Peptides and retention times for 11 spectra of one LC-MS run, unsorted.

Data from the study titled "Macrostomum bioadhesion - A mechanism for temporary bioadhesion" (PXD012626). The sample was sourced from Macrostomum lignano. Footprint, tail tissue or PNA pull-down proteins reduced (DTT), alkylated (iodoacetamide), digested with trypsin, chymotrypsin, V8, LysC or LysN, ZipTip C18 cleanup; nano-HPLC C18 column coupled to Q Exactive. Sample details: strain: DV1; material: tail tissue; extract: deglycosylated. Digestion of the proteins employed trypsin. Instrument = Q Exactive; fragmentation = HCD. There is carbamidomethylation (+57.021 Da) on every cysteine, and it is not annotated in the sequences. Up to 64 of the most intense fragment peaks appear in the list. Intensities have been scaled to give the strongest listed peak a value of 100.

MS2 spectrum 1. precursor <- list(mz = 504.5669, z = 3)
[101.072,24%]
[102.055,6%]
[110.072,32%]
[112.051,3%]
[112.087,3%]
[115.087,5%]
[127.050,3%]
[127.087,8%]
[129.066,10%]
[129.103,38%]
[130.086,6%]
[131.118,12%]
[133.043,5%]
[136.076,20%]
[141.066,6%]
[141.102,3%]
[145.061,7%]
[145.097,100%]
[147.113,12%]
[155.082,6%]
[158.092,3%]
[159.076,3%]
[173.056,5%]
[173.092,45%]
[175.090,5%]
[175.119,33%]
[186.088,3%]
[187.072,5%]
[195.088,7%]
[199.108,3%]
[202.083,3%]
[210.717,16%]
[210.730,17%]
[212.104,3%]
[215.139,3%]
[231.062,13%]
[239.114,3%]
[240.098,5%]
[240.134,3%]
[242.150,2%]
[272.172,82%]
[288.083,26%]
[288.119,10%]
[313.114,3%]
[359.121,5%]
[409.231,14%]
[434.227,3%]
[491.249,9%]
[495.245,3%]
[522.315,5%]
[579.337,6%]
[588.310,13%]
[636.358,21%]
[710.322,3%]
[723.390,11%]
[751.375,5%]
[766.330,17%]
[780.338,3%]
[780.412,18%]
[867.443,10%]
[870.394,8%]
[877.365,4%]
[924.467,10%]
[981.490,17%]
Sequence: TADDGAGGSGSGGLHPR, 0.99
Marked peaks: 145.097: a2; 272.172: y2; 173.092: b2; 175.119: y1; 110.072: H immonium; 288.083: internal-DDG; 101.072: internal-GA-CO; 636.358: y6; 780.412: y8; 981.490: y11; 409.231: y3; 231.062: internal-DD; 723.390: y7; 924.467: y10; 867.443: y9; 288.119: b3; 129.066: internal-GA; 491.249: y11²⁺; 145.061: internal-GS; 579.337: y5; 155.082: b2-H2O; 173.056: internal-DG; 187.072: internal-AD; 359.121: internal-ADDG; 522.315: y4; 127.050: internal-GS-H2O; 159.076: internal-AD-CO; 186.088: internal-GAG; 158.092: y1-NH3; 202.083: internal-GGS; 434.227: y9²⁺; 112.087: R-NH3 immonium
RT: 17.5 min

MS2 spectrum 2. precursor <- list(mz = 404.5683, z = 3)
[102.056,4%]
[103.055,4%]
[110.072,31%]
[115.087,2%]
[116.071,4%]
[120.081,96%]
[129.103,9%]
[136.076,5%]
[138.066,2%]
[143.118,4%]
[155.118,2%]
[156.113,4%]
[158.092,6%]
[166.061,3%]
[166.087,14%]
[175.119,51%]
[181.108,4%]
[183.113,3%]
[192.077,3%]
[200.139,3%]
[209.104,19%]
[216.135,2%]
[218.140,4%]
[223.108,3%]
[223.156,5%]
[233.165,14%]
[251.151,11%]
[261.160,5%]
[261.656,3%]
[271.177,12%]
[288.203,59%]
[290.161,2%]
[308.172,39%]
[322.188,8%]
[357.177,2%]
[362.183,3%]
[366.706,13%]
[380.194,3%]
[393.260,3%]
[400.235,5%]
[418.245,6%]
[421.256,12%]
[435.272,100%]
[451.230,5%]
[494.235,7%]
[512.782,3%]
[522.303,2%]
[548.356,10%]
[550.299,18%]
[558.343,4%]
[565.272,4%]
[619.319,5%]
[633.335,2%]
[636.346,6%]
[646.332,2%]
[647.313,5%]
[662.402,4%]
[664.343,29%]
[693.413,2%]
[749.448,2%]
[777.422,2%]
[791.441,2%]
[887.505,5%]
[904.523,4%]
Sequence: VAHLENIFLR, 0.99
Marked peaks: 435.272: y3; 120.081: F immonium; 288.203: y2; 175.119: y1; 308.172: b3; 110.072: H immonium; 664.343: b6; 209.104: internal-AH; 550.299: b5; 233.165: internal-IF-CO; 271.177: y2-NH3; 421.256: b4; 251.151: internal-HL; 548.356: y4; 322.188: internal-AHL; 494.235: internal-HLEN; 158.092: y1-NH3; 636.346: a6; 418.245: y3-NH3; 223.156: internal-HL-CO; 451.230: internal-AHLE; 647.313: b6-NH3; 887.505: y7-NH3; 261.160: internal-IF; 181.108: internal-AH-CO; 662.402: y5; 143.118: a2; 904.523: y7; 102.056: E immonium; 218.140: y3²⁺; 393.260: a4; 380.194: internal-HLE; 362.183: internal-HLE-H2O; 512.782: y8-NH3²⁺; 791.441: y6; 522.303: a5; 357.177: internal-LEN; 290.161: b3-H2O; 646.332: b6-H2O; 777.422: b7
RT: 43.2 min

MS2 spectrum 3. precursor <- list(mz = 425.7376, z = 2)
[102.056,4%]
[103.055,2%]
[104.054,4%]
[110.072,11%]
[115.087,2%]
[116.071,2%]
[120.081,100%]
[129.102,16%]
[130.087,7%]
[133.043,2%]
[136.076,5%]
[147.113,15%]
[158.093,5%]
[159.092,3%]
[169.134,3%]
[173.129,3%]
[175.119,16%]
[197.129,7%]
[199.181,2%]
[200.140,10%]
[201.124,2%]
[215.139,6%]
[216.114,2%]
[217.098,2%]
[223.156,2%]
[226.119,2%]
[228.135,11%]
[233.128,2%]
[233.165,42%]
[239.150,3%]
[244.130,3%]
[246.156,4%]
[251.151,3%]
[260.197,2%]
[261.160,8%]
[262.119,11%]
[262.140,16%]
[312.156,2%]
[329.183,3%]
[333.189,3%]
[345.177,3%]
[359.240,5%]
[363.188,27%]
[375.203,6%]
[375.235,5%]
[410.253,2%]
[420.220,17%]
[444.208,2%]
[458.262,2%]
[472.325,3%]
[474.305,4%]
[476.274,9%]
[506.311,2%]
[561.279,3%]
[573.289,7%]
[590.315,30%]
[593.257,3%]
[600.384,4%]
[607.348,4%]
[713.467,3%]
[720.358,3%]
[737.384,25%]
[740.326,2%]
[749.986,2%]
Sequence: LFNLTDK, 0.99
Marked peaks: 120.081: F immonium; 233.165: a2; 590.315: y5; 363.188: y3; 737.384: y6; 129.102: y1-H2O; 262.140: y2; 147.113: y1; 228.135: internal-NL; 262.119: internal-FN; 200.140: internal-NL-CO; 476.274: y4; 261.160: b2; 130.087: y1-NH3; 197.129: internal-LT-H2O; 573.289: y5-NH3; 215.139: internal-LT; 375.203: b3; 345.177: y3-H2O; 720.358: y6-NH3; 244.130: y2-H2O; 329.183: internal-NLT; 458.262: y4-H2O; 444.208: internal-NLTD
RT: 37.5 min

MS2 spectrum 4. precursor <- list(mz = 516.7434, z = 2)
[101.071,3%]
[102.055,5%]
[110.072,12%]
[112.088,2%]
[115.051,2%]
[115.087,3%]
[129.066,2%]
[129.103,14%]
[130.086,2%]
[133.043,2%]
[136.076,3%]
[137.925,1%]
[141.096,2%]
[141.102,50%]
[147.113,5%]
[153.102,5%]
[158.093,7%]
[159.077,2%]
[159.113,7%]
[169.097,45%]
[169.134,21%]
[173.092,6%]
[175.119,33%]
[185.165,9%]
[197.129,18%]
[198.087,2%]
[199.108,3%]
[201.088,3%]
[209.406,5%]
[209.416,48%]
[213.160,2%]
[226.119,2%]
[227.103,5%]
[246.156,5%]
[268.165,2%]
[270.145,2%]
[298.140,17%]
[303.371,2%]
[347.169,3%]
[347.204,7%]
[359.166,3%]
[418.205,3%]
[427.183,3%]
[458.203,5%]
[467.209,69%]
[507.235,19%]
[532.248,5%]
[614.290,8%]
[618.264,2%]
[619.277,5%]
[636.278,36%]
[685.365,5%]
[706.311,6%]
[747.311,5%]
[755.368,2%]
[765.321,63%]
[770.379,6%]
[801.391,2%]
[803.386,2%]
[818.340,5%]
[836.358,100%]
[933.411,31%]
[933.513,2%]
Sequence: VPAEECTAR, 0.99
Marked peaks: 836.358: y7; 467.209: y8²⁺; 765.321: y6; 141.102: internal-PA-CO; 169.097: internal-PA; 636.278: y5; 175.119: y1; 933.411: y8; 169.134: a2; 507.235: y4; 197.129: b2; 298.140: internal-PAE; 347.204: y3; 158.093: y1-NH3; 173.092: internal-TA; 747.311: y6-H2O; 246.156: y2; 102.055: E immonium; 458.203: y8-H2O²⁺; 818.340: y7-H2O; 427.183: internal-PAEE; 201.088: internal-AE; 268.165: b3; 618.264: y5-H2O; 133.043: C(cam) immonium; 112.088: R-NH3 immonium
RT: 16.9 min

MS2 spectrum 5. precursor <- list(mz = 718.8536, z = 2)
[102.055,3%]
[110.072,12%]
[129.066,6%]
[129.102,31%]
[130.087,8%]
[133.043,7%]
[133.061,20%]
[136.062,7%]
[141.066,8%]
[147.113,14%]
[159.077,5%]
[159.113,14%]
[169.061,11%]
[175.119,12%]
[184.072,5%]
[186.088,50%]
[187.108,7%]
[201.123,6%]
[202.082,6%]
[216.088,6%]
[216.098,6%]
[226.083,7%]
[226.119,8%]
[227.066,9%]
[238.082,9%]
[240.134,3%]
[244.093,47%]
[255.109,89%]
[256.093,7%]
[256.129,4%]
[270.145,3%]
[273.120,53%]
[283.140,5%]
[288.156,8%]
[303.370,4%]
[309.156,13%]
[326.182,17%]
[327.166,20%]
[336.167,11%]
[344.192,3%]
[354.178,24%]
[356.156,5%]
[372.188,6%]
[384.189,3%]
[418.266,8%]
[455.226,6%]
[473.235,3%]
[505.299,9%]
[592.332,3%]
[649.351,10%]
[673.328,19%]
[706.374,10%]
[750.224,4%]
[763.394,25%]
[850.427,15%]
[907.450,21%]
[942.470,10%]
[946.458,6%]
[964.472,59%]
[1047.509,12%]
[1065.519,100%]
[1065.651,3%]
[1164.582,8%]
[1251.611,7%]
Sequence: ANSVTGGSGGGSSGTIK, 0.99
Marked peaks: 1065.519: y13; 255.109: b3-H2O; 964.472: y12; 273.120: b3; 186.088: b2; 129.102: y1-H2O; 763.394: y9; 354.178: b4-H2O; 907.450: y11; 850.427: y10; 147.113: y1; 159.113: internal-SV-CO; 1047.509: y13-H2O; 169.061: b2-NH3; 649.351: y7; 706.374: y8; 505.299: y5; 288.156: internal-SVT; 1164.582: y14; 130.087: y1-NH3; 141.066: internal-TG-H2O; 418.266: y4; 1251.611: y15; 187.108: internal-SV; 256.093: b3-NH3; 202.082: internal-NS; 455.226: b5-H2O; 946.458: y12-H2O; 372.188: b4; 201.123: internal-VT; 216.098: internal-TGG; 184.072: internal-NS-H2O; 159.077: internal-TG; 344.192: a4; 270.145: internal-SVT-H2O; 473.235: b5; 592.332: y6
RT: 18.7 min

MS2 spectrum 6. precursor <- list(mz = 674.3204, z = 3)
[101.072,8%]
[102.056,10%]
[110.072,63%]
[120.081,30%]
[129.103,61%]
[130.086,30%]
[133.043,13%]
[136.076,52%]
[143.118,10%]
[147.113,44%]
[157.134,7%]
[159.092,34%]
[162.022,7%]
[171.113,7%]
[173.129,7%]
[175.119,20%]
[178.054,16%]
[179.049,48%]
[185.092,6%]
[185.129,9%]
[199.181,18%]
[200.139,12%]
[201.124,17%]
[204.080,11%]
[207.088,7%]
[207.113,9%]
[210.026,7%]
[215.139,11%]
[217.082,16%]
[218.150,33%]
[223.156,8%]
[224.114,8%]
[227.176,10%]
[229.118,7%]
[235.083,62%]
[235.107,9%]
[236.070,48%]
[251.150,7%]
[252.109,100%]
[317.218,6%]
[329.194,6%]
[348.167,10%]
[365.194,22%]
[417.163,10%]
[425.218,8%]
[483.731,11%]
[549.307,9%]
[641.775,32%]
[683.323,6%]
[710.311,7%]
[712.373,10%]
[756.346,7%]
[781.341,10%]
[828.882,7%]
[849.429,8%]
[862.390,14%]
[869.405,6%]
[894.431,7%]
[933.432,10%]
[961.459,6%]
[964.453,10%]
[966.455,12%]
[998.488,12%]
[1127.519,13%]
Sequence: NHISEEALYDHYMTVAK, 0.99
Marked peaks: 252.109: b2; 110.072: H immonium; 235.083: b2-NH3; 129.103: y1-H2O; 136.076: Y immonium; 147.113: y1; 218.150: y2; 130.086: y1-NH3; 365.194: b3; 201.124: y2-NH3; 217.082: internal-SE; 1127.519: y9; 200.139: y2-H2O; 964.453: y8; 348.167: b3-NH3; 143.118: internal-VA-CO; 102.056: E immonium; 417.163: internal-SEEA; 712.373: y6; 781.341: b7; 185.129: internal-AL; 549.307: y5; 849.429: y7; 224.114: a2; 425.218: y7²⁺; 223.156: internal-HI-CO; 157.134: internal-AL-CO; 828.882: y14²⁺; 894.431: b8; 171.113: internal-VA; 251.150: internal-HI; 710.311: b6; 317.218: y3
RT: 38.0 min

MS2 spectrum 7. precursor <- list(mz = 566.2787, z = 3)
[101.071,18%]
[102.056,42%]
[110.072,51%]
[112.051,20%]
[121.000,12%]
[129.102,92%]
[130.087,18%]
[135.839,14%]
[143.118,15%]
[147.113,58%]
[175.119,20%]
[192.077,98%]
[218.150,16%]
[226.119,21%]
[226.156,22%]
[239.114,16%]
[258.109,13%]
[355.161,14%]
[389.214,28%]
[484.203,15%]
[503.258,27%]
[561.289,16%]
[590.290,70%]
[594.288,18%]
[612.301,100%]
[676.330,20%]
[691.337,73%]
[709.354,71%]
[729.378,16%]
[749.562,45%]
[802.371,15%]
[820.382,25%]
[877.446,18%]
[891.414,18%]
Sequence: KPQEEPPAETSNGNAK, 0.99
Marked peaks: 612.301: b5; 129.102: y1-H2O; 691.337: y7; 709.354: b6; 590.290: y6; 147.113: y1; 102.056: E immonium; 389.214: y4; 503.258: y5; 820.382: y8; 226.156: b2; 226.119: internal-PQ; 101.071: Q immonium; 891.414: y9; 877.446: b8; 594.288: b5-H2O; 130.087: y1-NH3; 218.150: y2; 802.371: y8-H2O; 484.203: internal-PQEE; 355.161: internal-PQE; 258.109: internal-QE
RT: 15.5 min

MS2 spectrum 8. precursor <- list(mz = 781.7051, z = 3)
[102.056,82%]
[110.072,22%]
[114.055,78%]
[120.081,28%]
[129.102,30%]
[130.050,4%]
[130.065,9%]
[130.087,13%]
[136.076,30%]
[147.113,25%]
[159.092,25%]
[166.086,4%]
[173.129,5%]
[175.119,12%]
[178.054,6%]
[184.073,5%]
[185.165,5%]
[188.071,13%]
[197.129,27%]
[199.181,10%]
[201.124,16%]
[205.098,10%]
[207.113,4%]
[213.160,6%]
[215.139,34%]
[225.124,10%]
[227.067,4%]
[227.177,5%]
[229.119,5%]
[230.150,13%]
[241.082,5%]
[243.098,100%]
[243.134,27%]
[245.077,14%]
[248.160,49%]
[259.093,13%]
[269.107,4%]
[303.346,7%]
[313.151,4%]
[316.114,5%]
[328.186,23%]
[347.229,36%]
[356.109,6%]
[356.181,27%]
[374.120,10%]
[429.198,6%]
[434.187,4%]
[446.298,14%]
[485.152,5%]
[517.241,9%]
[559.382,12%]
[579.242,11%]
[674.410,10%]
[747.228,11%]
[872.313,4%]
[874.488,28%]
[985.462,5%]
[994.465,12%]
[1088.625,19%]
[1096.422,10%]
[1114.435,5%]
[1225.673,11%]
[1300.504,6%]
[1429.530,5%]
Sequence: [Acetyl]-AEIEEDEEMHTIAEDIVVTK, 0.99
Marked peaks: 243.098: b2; 102.056: E immonium; 114.055: b1; 248.160: y2; 347.229: y3; 215.139: y4-NH3²⁺; 129.102: y1-H2O; 874.488: y8; 243.134: internal-EI; 356.181: b3; 147.113: y1; 328.186: a3; 110.072: H immonium; 1088.625: y10; 201.124: internal-VT; 446.298: y4; 245.077: internal-ED; 230.150: y2-H2O; 259.093: internal-EE; 130.087: y1-NH3; 559.382: y5; 994.465: y17²⁺; 1225.673: y11; 374.120: internal-EED; 225.124: internal-EI-H2O; 674.410: y6; 356.109: internal-EED-H2O; 429.198: internal-IAED; 213.160: internal-IV; 241.082: internal-EE-H2O; 985.462: y17-H2O²⁺; 316.114: internal-AED; 185.165: internal-IV-CO; 229.119: internal-DI; 173.129: internal-VT-CO; 269.107: internal-MH; 227.067: internal-ED-H2O
RT: 56.8 min

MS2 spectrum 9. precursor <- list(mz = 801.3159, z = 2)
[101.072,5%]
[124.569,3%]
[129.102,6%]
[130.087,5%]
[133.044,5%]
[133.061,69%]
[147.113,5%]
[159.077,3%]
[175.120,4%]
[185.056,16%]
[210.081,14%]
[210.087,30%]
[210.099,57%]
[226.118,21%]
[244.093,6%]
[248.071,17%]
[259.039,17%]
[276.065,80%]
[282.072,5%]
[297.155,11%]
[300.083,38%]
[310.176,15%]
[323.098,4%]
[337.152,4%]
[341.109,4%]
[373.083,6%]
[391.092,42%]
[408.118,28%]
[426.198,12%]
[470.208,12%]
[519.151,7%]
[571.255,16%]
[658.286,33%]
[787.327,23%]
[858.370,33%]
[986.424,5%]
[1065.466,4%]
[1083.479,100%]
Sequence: DCDQPQAESTCYK, 0.99
Marked peaks: 1083.479: y9; 276.065: b2; 391.092: b3; 858.370: y7; 658.286: y5; 787.327: y6; 226.118: internal-QP; 248.071: a2; 571.255: y4; 310.176: y2; 470.208: y3; 426.198: internal-PQAE; 297.155: internal-PQA; 519.151: b4; 373.083: b3-H2O; 129.102: y1-H2O; 244.093: internal-DQ; 101.072: Q immonium; 130.087: y1-NH3; 133.044: C(cam) immonium; 986.424: y8; 147.113: y1; 1065.466: y9-H2O
RT: 21.7 min

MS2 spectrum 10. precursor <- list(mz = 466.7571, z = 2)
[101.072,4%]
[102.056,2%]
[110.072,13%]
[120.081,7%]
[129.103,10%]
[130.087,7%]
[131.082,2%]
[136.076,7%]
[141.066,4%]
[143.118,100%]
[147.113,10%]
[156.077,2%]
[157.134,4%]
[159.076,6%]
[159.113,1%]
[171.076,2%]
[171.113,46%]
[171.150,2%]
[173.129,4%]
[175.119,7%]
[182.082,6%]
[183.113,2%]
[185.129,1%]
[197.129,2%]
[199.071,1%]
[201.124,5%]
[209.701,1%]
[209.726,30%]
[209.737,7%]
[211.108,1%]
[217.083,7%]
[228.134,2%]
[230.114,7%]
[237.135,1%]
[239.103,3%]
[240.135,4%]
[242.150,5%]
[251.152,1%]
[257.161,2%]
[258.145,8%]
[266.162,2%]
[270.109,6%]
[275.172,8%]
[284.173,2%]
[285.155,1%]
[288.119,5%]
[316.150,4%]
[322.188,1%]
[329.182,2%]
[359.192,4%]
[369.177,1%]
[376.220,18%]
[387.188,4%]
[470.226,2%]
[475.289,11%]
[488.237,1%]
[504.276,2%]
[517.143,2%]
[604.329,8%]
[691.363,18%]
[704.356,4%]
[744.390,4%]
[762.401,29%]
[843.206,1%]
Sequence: GLASEVTQK, 0.99
Marked peaks: 143.118: a2; 171.113: b2; 762.401: y7; 691.363: y6; 376.220: y3; 475.289: y4; 129.103: y1-H2O; 147.113: y1; 258.145: y2-NH3; 275.172: y2; 604.329: y5; 230.114: internal-TQ; 130.087: y1-NH3; 217.083: internal-SE; 159.076: internal-AS; 270.109: internal-ASE-H2O; 201.124: internal-VT; 242.150: b3; 288.119: internal-ASE; 387.188: internal-ASEV; 744.390: y7-H2O; 157.134: internal-LA-CO; 173.129: internal-VT-CO; 359.192: y3-NH3; 316.150: internal-SEV; 101.072: Q immonium; 141.066: internal-AS-H2O; 257.161: y2-H2O; 102.056: E immonium; 183.113: internal-VT-H2O; 131.082: internal-AS-CO; 329.182: b4; 185.129: internal-LA; 199.071: internal-SE-H2O
RT: 24.4 min

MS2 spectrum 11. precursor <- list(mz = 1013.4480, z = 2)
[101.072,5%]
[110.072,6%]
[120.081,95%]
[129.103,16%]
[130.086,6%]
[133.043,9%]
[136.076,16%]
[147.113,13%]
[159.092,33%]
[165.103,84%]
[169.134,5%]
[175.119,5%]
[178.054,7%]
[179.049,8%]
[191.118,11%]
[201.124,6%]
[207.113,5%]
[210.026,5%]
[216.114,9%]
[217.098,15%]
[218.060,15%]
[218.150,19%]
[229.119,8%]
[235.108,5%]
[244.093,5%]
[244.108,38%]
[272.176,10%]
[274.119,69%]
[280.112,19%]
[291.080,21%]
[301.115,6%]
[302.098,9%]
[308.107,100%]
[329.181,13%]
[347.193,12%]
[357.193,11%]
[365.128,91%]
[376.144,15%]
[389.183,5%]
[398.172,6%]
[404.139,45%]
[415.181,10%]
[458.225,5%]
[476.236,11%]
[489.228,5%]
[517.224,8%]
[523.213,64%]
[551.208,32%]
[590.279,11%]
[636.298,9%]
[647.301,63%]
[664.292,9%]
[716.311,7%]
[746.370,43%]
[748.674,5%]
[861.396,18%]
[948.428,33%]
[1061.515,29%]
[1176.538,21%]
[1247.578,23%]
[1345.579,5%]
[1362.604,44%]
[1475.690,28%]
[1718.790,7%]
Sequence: FCGWIDADLSDVGNEEAK, 0.99
Marked peaks: 308.107: b2; 120.081: F immonium; 365.128: b3; 523.213: a4; 647.301: y6; 404.139: internal-CGW; 1362.604: y13; 746.370: y7; 244.108: internal-GW; 948.428: y9; 159.092: W immonium; 551.208: b4; 1061.515: y10; 1475.690: y14; 1247.578: y12; 1176.538: y11; 218.150: y2; 280.112: a2; 861.396: y8; 129.103: y1-H2O; 218.060: internal-CG; 147.113: y1; 329.181: y3-H2O; 347.193: y3; 476.236: y4; 590.279: y5; 357.193: internal-GWI; 415.181: internal-IDAD; 636.298: a5; 133.043: C(cam) immonium; 664.292: b5; 216.114: internal-GW-CO; 302.098: internal-DAD; 517.224: internal-CGWI; 229.119: internal-ID; 1718.790: y16; 201.124: y2-NH3; 301.115: internal-GNE; 130.086: y1-NH3; 458.225: y4-H2O; 1345.579: y13-NH3; 244.093: internal-NE
RT: 50.8 min